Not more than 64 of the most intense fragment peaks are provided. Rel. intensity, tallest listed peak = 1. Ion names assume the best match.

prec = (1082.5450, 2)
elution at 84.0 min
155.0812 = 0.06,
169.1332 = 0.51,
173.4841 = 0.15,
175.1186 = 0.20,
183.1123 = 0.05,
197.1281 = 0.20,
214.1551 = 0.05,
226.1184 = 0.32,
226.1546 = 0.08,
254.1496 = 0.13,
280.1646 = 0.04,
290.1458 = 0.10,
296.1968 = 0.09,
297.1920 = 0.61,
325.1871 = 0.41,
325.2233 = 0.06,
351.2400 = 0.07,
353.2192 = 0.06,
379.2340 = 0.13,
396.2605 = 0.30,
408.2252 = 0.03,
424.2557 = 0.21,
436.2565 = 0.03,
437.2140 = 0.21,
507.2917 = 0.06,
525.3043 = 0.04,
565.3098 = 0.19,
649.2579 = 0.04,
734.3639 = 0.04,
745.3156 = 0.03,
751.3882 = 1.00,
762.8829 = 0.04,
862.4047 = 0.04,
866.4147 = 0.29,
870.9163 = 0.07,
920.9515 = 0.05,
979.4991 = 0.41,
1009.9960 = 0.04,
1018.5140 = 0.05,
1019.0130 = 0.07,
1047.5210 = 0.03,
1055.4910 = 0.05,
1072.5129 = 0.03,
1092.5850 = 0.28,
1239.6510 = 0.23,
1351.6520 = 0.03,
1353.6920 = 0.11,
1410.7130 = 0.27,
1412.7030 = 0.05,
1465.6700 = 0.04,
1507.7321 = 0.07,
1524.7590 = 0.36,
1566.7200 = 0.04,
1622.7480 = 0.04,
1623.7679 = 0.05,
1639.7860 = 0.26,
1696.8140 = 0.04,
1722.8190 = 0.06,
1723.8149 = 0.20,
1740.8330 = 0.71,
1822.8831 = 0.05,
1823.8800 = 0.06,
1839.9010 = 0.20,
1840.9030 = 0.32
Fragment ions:
int. GP 155.0812
int. PV-CO 169.1332
y1 175.1186
int. PV 197.1281
b3 226.1184
int. GPV 254.1496
y2 290.1458
int. PVV 296.1968
a4 297.1920
b4 325.1871
int. GPVV 353.2192
a5 396.2605
b5 424.2557
y3 437.2140
b6-H2O 507.2917
b6 525.3043
y4 565.3098
y5-NH3 734.3639
y5 751.3882
y12^2 762.8829
y14-NH3^2 862.4047
y6 866.4147
y14^2 870.9163
y7 979.4991
y17-NH3^2 1009.9960
y17^2 1018.5140
y17^2+i 1019.0130
b11 1072.5129
y8 1092.5850
y9 1239.6510
y10 1353.6920
y11 1410.7130
y12-NH3 1507.7321
y12 1524.7590
y13-NH3 1622.7480
y13 1639.7860
y14-H2O 1722.8190
y14-NH3 1723.8149
y14 1740.8330
y15-NH3 1822.8831
y15-NH3+i 1823.8800
y15 1839.9010
y15+i 1840.9030
Ranking:
1) AGPVVTDNGNFILDWKFDR - very high
Mods: none | Formula: C99H146N26O29 | Calculated monoisotopic mass: 2163.0749 Da | Precursor mass error: +0.3 ppm | Intensity explained: 89% | Bonds covered: 17 of 18 | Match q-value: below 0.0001 | Measured neutral mass: 2163.075 Da | Order not shown by the fragments: A1-G2

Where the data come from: Source organism: Homo sapiens. GFP-Trap capture from RIPA lysates; TCEP/CAA reduction-alkylation, trypsin digestion; nanoLC on Acclaim PepMap C18 (50 cm), 98 min gradient; Orbitrap Fusion Tribrid, DDA; Byonic search for phosphosites. Sample conditions: strain: HEK293 (PKR suppressed); material: cells; time: 48 h after transfection; extract: GFP-Trap pull-down, tryptic digest. The sample was digested using trypsin. Measured on Orbitrap Fusion.